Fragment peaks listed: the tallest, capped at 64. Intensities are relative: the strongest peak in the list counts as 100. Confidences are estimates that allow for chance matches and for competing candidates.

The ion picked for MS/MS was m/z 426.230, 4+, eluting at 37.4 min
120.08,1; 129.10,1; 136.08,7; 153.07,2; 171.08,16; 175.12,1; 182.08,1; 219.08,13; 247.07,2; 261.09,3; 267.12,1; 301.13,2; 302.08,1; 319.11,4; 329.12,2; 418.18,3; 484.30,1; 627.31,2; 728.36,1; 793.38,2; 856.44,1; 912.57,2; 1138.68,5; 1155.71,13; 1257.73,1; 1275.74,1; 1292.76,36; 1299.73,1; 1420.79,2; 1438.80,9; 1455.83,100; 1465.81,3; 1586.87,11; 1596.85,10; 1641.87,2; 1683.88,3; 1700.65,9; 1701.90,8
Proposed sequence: DMYHSRALQVVRAR
Est. probability: 90%
Species: Homo sapiens
Neutral mass: 1700.891 Da
Labelled peaks:
136.08  Imm-Y
175.12  y1
219.08  a2
247.07  b2
301.13  int. YH
484.30  y4-NH3
912.57  y8
1138.68  y10-NH3
1155.71  y10
1275.74  y11-NH3
1292.76  y11
1438.80  y12-NH3
1455.83  y12
1586.87  y13
1701.90  precursor

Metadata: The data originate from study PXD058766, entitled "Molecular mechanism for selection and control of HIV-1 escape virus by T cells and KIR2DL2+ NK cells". Species in the dataset: Homo sapiens and Human immunodeficiency virus 1. Experimental condition: strain: CD4.221-C*12:02; material: B lymphoblastoid cells; treatment: HIV-1 NL4-3 PolV472A infection; genotype: virus Pol V472A mutant; time: 3 days post infection; extract: HLA class I peptides (W6/32 immunoprecipitation); fraction: odd fraction pool. Digestion protocol: none (no protease). The experiment used Q Exactive HF as its mass spectrometer.